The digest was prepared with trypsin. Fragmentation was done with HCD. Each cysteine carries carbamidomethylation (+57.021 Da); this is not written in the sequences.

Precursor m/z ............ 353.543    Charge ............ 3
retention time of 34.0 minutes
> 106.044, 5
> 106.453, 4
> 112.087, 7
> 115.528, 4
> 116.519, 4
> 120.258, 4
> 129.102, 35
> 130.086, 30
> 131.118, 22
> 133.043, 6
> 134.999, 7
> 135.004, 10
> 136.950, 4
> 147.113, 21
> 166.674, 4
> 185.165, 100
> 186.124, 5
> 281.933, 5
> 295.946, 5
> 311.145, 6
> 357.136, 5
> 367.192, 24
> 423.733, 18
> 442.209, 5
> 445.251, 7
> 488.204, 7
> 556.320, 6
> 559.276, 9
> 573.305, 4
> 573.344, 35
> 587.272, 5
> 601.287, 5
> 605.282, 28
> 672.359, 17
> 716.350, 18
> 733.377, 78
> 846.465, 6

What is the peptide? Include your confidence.
LVLCGRNVK (prob. 99%)

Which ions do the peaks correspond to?
147.113 is y1 +K, 573.344 is y5, 733.377 is y6 +C, 367.192 is y6 2+, 846.465 is y7 +L, 423.733 is y7 2+, 129.102 is y1-H2O, 130.086 is y1-NH3, 556.320 is y5-NH3, 716.350 is y6-NH3, 185.165 is a2, 488.204 is internal CGRN, 112.087 is R-NH3 immonium, 133.043 is C(cam) immonium

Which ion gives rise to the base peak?
The ion a2 gives the peak at m/z 185.165; it corresponds to the first 2 residues (LV), charge 1+, minus CO.

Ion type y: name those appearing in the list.
y1, y5, y6 and y7.